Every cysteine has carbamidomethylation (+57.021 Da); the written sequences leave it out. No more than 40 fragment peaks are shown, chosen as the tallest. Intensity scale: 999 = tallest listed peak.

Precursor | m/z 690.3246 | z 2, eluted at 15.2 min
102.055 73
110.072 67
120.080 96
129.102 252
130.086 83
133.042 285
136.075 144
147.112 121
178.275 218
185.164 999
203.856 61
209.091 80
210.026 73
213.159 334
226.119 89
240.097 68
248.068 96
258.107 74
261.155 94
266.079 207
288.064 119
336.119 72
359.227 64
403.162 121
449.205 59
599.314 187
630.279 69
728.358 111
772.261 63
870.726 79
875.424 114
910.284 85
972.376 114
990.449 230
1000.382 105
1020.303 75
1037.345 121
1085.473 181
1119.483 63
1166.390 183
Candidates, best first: {"RVDIDEFDENK": "almost certain"}
Chemical formula: C58H90N16O23 | Theoretical neutral mass: 1378.6365 Da | Precursor error: -1.3 ppm | Bond coverage: 6 of 10 | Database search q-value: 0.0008 | Organism: Homo sapiens | Precursor neutral mass: 1378.635 Da
What each peak is: 147.112: y1 | 261.155: y2 | 599.314: b5 | 728.358: b6 | 875.424: b7 | 990.449: b8 | 129.102: y1-H2O | 130.086: y1-NH3 | 102.055: imm(E) | 120.080: imm(F)

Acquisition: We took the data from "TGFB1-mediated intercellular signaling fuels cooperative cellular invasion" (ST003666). The sample under study is from Homo sapiens. Conditioned media from leader and follower cultures; label-free LC-MS/MS proteomics on Orbitrap Fusion Lumos, searched against human UniProtKB/Swiss-Prot. Sample details: material: conditioned medium; strain: follower subpopulation. Enzyme used for proteolysis: trypsin. Fragmentation by HCD; spectra measured on Thermo Orbitrap Fusion Lumos Tribrid.